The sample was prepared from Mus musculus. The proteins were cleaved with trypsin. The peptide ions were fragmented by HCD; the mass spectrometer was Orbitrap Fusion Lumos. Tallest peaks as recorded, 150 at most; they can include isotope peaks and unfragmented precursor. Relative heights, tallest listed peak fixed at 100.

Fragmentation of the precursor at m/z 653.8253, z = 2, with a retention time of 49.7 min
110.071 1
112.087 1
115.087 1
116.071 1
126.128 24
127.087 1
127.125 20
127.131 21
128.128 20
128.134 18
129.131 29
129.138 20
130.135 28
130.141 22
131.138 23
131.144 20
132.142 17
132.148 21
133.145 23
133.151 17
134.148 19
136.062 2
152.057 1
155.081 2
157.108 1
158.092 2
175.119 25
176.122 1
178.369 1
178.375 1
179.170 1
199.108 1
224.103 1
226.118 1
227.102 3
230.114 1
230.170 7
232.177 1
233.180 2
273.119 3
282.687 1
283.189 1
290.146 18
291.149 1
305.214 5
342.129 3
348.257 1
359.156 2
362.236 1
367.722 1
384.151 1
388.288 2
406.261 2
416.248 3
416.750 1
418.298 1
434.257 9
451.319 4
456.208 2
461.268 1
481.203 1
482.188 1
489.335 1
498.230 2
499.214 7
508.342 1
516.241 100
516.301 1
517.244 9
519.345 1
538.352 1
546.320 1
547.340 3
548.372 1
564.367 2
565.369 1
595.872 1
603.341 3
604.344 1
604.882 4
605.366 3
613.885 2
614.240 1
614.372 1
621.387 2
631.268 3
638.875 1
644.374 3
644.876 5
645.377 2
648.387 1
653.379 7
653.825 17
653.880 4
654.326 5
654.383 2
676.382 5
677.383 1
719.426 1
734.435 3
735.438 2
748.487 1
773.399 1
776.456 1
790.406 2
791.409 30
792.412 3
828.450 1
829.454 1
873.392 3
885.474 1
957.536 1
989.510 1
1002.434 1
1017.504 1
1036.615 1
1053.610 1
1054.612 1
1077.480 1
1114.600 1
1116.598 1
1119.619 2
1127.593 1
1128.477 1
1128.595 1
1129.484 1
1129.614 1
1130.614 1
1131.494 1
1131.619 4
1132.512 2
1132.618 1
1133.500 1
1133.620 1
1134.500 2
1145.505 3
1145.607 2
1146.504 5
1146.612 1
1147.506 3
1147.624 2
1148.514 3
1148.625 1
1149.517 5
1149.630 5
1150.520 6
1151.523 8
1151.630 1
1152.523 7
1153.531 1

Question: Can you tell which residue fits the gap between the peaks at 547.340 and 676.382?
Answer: The gap amounts to 129.042; the matching residue is glutamate (E) at residue mass 129.043.

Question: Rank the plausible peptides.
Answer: [TMTpro]-EIEDPEDR
Conf.: confident, 99%

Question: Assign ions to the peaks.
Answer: 112.09 [immonium R-NH3]; 126.13 [tag reporter]; 127.13 [tag reporter]; 127.13 [tag reporter]; 128.13 [tag reporter]; 128.13 [tag reporter]; 129.13 [tag reporter]; 129.14 [tag reporter]; 130.14 [tag reporter]; 130.14 [tag reporter]; 131.14 [tag reporter]; 131.14 [tag reporter]; 132.14 [tag reporter]; 132.15 [tag reporter]; 133.15 [tag reporter]; 133.15 [tag reporter]; 134.15 [tag reporter]; 157.11 [y1-H2O]; 158.09 [y1-NH3]; 175.12 [y1]; 176.12 [y1 iso1]; 199.11 [internal-PE-CO]; 227.10 [internal-PE]; 273.12 [y2-NH3]; 290.15 [y2]; 291.15 [y2 iso1]; 305.21 [cleaved tag]; 342.13 [internal-EDP]; 406.26 [a1]; 434.26 [b1]; 498.23 [y4-H2O]; 499.21 [y4-NH3]; 516.24 [y4]; 517.24 [y4 iso1]; 519.35 [a2]; 547.34 [b2]; 614.24 [y5-NH3]; 631.27 [y5]; 648.39 [a3]; 653.83 [parent^2]; 654.33 [parent^2 iso1]; 676.38 [b3]; 677.38 [b3 iso1]; 773.40 [b4-H2O]; 791.41 [b4]; 792.41 [b4 iso1]; 873.39 [y7]; 989.51 [a6]; 1017.50 [b6]

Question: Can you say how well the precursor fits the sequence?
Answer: Calculated m/z: 653.8259; error: -1.0 ppm.